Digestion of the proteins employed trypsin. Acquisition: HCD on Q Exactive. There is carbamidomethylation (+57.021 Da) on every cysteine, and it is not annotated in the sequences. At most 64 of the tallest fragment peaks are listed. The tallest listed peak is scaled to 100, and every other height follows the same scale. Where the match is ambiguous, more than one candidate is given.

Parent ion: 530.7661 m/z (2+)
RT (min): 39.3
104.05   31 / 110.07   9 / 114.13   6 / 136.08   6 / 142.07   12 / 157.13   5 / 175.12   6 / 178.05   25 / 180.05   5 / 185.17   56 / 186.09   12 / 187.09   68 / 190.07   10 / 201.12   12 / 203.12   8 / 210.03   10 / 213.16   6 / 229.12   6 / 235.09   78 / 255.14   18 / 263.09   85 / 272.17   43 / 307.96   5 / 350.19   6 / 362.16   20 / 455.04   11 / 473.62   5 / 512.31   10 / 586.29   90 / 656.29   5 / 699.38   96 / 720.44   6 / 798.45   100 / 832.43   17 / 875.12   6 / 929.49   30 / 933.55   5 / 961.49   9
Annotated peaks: 798.45: y7, 699.38: y6, 586.29: y5, 263.09: b2, 235.09: a2, 185.17: internal VL-CO, 272.17: y2, 104.05: Imm-M, 929.49: y8, 362.16: b3, 255.14: y2-NH3, 213.16: internal VL, 350.19: y6++, 175.12: y1
Likeliest peptide: MMVLGQEPR, 99%
PTMs: none
Error: -2.7 ppm
Explained intensity: 71%
Bond coverage: 6 of 8
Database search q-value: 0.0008
Peptide ends: one end was not made by the enzyme